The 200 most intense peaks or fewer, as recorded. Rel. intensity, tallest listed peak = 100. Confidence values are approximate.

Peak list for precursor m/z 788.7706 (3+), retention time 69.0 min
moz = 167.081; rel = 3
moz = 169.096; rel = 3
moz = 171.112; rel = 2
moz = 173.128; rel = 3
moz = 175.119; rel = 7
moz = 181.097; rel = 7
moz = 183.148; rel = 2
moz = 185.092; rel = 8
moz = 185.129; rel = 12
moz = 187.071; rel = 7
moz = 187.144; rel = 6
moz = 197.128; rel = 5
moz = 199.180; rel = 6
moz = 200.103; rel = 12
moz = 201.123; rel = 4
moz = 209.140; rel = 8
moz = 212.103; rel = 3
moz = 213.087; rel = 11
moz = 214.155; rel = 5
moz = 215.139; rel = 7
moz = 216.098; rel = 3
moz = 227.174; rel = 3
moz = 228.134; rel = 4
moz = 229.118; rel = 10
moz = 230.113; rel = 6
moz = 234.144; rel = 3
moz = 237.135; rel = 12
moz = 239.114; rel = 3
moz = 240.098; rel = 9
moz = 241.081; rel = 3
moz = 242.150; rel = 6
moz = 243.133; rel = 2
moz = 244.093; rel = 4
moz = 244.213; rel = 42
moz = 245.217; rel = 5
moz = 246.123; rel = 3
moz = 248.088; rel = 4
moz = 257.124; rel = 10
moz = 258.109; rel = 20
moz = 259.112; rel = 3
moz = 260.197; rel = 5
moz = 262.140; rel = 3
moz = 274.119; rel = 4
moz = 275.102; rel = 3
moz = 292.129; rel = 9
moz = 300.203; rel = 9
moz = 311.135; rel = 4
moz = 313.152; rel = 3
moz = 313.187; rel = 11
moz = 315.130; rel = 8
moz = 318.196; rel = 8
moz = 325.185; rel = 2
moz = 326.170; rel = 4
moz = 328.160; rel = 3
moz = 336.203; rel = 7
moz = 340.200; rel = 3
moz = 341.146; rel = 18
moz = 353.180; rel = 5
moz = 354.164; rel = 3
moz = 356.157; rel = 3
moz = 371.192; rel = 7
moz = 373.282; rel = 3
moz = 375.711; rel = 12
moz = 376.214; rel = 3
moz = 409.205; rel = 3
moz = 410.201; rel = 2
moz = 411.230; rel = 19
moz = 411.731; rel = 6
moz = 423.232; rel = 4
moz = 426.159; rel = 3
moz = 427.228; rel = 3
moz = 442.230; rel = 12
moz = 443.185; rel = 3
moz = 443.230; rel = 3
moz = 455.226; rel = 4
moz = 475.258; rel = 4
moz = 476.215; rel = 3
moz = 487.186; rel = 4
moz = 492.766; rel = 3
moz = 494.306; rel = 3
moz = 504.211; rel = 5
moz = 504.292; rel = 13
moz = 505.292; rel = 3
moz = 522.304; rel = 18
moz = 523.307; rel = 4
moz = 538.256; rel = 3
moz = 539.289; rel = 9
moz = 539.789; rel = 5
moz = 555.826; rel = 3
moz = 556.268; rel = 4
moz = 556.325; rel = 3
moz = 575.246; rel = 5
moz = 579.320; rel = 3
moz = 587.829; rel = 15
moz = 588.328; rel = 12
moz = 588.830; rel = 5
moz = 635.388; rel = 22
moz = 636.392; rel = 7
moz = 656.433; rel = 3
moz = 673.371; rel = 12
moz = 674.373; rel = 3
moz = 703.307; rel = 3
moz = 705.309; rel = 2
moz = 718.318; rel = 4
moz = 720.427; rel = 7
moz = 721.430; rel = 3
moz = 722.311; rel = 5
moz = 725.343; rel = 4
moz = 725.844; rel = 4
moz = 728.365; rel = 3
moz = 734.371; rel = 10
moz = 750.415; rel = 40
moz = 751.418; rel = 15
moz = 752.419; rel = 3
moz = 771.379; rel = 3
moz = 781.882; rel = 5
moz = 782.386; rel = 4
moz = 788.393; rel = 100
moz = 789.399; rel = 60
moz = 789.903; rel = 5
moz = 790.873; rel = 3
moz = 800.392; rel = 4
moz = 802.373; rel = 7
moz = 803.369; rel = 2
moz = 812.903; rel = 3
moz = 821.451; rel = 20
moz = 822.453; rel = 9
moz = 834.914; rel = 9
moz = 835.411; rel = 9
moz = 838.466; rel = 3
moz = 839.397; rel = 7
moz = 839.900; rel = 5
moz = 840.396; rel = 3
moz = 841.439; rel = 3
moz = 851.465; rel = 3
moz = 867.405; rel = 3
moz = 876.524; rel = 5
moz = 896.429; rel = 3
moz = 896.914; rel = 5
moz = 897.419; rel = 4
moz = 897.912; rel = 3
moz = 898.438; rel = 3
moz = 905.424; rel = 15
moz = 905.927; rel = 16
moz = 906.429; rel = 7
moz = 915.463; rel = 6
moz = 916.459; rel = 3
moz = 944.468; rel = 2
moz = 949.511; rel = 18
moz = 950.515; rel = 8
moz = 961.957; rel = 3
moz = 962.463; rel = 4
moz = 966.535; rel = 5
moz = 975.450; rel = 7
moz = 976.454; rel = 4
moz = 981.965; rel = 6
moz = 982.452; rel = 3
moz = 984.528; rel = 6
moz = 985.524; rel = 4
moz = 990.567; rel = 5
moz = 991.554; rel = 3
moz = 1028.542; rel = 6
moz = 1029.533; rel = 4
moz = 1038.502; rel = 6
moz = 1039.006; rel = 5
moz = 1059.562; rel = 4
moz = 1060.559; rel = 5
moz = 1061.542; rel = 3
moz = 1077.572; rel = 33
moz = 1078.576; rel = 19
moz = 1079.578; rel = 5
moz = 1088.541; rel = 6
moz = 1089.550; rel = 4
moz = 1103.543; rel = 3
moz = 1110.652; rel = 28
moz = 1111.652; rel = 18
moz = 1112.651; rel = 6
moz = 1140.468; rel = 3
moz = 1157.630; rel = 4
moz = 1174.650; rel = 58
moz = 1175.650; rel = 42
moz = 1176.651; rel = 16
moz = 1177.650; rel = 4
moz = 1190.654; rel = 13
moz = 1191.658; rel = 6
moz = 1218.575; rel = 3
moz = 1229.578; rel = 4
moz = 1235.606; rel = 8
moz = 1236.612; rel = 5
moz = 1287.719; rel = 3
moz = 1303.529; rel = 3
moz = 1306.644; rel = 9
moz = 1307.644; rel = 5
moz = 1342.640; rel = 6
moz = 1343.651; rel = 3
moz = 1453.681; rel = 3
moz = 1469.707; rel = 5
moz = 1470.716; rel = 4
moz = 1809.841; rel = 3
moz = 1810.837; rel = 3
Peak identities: 167.081 (internal PS-H2O), 173.128 (internal VT-CO), 185.092 (internal PS), 187.071 (internal DA), 187.144 (y3^2), 199.180 (internal LI-CO), 200.103 (internal AQ), 201.123 (internal VT), 209.140 (a2), 214.155 (internal QI-CO), 227.174 (internal LI), 229.118 (internal ID), 237.135 (b2), 242.150 (internal QI), 257.124 (internal QQ), 260.197 (y2), 315.130 (internal DAQ), 318.196 (b6^2), 328.160 (internal AQQ), 336.203 (b3), 356.157 (internal PSNG), 373.282 (y3), 375.711 (b7^2), 376.214 (b7^2 isotope), 411.230 (b8^2), 411.731 (b8^2 isotope), 423.232 (b4), 443.185 (internal DAQQ), 455.226 (internal PSNGV), 475.258 (b9^2), 494.306 (a5), 504.292 (b5-H2O), 505.292 (b5-H2O isotope), 522.304 (b5), 523.307 (b5 isotope), 539.289 (b10^2), 539.789 (b10^2 isotope), 555.826 (y11-CH4SO^2), 556.325 (y11-CH4SO^2 isotope), 579.320 (y11-NH3^2), 587.829 (y11^2), 588.328 (y11^2 isotope), 588.830 (y11^2 2nd isotope), 635.388 (b6), 636.392 (b6 isotope), 656.433 (y6-CH4SO), 720.427 (y6), 721.430 (y6 isotope), 750.415 (b7), 751.418 (b7 isotope), 752.419 (b7 2nd isotope), 821.451 (b8), 822.453 (b8 isotope), 876.524 (y8), 949.511 (b9), 950.515 (b9 isotope), 990.567 (y9), 1059.562 (b10-H2O), 1060.559 (b10-H2O isotope), 1077.572 (b10), 1078.576 (b10 isotope), 1079.578 (b10 2nd isotope), 1110.652 (y11-CH4SO), 1111.652 (y11-CH4SO isotope), 1112.651 (y11-CH4SO 2nd isotope), 1157.630 (y11-NH3), 1174.650 (y11), 1175.650 (y11 isotope), 1176.651 (y11 2nd isotope), 1177.650 (y11 3rd isotope), 1190.654 (b11), 1191.658 (b11 isotope)
Likeliest peptide: HVVSVIDAQQIPSNGVTM[Oxidation]VLIK (prob. 0.99)
Theoretical neutral mass: 2363.2883 Da | Error: +0.7 ppm | Explained intensity: 46% | Cleavages seen: 15 of 21 | Measured neutral mass: 2363.290 Da | Order taken from the database: H1-V2, P12-S13, G15-V16, T17-V19, I21-K22

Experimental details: The sample originates from Entamoeba histolytica HM-1:IMSS. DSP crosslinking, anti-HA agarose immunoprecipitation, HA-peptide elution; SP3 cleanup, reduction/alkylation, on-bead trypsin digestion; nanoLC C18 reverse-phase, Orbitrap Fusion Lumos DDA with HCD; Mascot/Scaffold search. Recorded for this sample: strain: HM-1:IMSS; material: trophozoites; genotype: empty vector (pEhEx-HA mock); treatment: DSP crosslinking; medium: BIS medium; extract: anti-HA co-immunoprecipitation eluate. The peptides result from digestion with trypsin. MS instrument: Orbitrap Fusion Lumos.